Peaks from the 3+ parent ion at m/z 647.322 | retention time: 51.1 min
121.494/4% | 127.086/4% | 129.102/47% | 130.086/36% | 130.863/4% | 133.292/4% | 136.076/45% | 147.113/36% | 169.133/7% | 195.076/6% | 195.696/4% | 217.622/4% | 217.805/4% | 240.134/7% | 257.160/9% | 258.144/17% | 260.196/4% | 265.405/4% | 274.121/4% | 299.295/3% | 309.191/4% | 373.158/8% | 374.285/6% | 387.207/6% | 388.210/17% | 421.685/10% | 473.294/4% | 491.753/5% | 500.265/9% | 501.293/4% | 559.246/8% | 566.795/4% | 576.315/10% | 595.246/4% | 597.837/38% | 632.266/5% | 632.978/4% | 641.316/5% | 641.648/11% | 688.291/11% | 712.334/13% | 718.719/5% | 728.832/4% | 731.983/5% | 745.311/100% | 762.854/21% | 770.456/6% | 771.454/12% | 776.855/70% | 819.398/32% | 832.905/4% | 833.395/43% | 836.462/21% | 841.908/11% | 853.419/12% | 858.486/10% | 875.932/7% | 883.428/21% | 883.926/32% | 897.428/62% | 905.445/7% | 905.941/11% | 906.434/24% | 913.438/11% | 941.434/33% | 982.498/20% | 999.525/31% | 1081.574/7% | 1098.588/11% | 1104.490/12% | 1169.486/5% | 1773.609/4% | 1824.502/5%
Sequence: [Acetyl]-ASSRDEGPVYYREIQK (high, 99%)
Formula: C84H130N24O29
Bond coverage: 10 of 15
Source protein: Uncharacterized protein LOC113508967 isoform X1 (LOC113508967, A0A7E5X5G0)
Precursor neutral mass: 1938.944 Da
Residues whose order the peaks leave open: A1-D5, Y11-R12
Interpreted peaks: 129.102 y1-H2O, 130.086 y1-NH3, 136.076 imm(Y), 147.113 y1, 257.160 y2-H2O, 258.144 y2-NH3, 373.158 b7++, 421.685 b8++, 491.753 y7-NH3++, 500.265 y7++, 559.246 b5, 641.316 precursor-H2O+++, 641.648 precursor-NH3+++, 688.291 b6, 712.334 b12++, 745.311 b7, 776.855 b13++, 833.395 b14++, 836.462 y6, 897.428 b15++, 905.445 y15-NH3++, 905.941 y15-NH3++ iso1, 913.438 a9, 941.434 b9, 982.498 y7-NH3, 999.525 y7, 1081.574 y8-NH3, 1098.588 y8, 1104.490 b10

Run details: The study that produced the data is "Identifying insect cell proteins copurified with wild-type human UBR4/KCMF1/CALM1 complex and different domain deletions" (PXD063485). Species of origin: Trichoplusia ni. Recorded for this sample: strain: High Five cells; material: purified recombinant human UBR4/KCMF1/CALM1 complex with copurified insect proteins; extract: HisTrap affinity and size-exclusion purification. The enzyme used for digestion was trypsin. Instrument: Orbitrap Exploris 480, HCD.